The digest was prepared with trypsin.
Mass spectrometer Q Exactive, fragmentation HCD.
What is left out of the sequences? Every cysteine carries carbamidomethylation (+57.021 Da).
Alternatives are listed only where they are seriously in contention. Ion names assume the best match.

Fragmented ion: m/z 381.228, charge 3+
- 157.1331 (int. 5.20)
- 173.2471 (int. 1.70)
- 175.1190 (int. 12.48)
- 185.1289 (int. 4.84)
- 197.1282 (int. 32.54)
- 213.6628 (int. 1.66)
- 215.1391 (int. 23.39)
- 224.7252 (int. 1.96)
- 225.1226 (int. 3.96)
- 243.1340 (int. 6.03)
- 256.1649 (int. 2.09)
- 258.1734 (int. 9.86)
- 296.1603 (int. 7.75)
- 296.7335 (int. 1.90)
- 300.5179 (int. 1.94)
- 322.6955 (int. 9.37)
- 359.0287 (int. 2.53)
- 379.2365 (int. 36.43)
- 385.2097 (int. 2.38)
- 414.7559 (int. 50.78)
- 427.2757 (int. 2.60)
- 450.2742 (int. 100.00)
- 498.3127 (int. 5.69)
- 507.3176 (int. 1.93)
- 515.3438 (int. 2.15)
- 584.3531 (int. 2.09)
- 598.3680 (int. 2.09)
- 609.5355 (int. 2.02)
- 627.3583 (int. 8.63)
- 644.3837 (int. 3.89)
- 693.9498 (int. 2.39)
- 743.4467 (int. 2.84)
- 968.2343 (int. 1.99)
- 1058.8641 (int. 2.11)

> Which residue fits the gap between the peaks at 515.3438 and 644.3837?
The match is glutamate (E): gap 129.0399, residue mass 129.0426.

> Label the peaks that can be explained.
157.1331 [internal IA-CO] | 175.1190 [y1] | 185.1289 [internal IA] | 215.1391 [a2] | 225.1226 [b2-H2O] | 243.1340 [b2] | 256.1649 [internal IAA] | 258.1734 [y4^2] | 296.1603 [b3-H2O] | 300.5179 [y8^3] | 322.6955 [y5^2] | 379.2365 [y6^2] | 385.2097 [b4] | 414.7559 [y7^2] | 427.2757 [y3-NH3] | 450.2742 [y8^2] | 498.3127 [y4-NH3] | 515.3438 [y4] | 627.3583 [y5-NH3] | 644.3837 [y5]

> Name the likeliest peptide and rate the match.
EIAALEALRR, probability 0.99